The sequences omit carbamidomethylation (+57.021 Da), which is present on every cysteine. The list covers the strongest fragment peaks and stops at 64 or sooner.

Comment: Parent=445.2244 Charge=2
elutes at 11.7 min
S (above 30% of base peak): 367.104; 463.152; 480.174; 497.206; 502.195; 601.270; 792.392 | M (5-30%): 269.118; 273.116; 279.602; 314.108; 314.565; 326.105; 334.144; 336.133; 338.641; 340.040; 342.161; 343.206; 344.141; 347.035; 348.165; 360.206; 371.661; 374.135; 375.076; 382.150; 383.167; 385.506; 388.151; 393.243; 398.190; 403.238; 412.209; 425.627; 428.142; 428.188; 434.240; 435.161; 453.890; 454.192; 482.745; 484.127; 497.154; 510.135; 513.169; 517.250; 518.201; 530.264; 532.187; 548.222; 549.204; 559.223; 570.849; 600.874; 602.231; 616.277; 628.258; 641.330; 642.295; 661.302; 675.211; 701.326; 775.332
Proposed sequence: unidentified
Precursor neutral mass: 888.434 Da

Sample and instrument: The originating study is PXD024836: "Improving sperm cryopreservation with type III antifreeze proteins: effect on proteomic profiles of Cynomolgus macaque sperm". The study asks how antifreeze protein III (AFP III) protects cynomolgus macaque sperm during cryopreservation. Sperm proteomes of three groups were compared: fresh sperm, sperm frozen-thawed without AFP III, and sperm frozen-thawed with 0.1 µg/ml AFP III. Sample conditions: organism: Macaca fascicularis; material: sperm. Cleaved with trypsin. The mass spectrometer was timsTOF Pro.